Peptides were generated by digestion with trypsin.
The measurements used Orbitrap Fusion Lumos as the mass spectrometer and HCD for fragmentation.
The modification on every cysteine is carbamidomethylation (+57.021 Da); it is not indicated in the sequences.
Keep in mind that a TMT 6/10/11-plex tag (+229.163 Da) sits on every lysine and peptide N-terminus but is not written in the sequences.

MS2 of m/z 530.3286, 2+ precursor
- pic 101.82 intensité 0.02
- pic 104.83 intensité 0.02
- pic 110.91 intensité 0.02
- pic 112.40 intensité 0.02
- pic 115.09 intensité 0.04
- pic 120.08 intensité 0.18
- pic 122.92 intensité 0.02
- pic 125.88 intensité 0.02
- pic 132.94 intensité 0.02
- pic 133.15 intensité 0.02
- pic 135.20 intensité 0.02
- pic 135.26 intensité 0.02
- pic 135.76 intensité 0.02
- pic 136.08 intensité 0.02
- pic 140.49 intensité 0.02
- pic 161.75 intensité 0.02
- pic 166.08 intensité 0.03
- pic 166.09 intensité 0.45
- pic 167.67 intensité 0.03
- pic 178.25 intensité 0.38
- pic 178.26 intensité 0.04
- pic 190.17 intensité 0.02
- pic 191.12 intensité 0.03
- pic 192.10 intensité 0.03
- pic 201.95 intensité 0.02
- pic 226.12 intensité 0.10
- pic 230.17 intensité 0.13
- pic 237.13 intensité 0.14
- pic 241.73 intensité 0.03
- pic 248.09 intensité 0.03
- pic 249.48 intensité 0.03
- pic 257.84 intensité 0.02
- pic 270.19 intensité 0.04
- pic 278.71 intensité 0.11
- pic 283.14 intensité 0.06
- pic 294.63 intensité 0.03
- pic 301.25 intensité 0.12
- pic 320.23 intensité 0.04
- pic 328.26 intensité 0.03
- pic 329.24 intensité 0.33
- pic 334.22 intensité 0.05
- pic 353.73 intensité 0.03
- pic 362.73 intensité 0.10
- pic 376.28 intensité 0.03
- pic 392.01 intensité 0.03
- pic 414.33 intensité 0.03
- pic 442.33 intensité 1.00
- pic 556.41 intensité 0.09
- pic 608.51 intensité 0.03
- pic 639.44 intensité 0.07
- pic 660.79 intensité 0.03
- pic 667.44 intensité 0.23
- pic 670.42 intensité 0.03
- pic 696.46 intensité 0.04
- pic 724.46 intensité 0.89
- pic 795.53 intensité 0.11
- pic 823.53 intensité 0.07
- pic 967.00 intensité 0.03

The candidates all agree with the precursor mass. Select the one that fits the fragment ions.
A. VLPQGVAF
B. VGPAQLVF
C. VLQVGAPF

Best fit: A
Matches among the b and y ions: 7 for A, 2 for B and 3 for C.

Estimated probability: 99%
Assignments:
120.08  F immonium
166.09  y1
226.12  internal PQ
230.17  cleaved tag
237.13  y2
283.14  internal PQG
301.25  a1
329.24  b1
414.33  a2
442.33  b2
639.44  a4
667.44  b4
696.46  a5
724.46  b5
795.53  a6
823.53  b6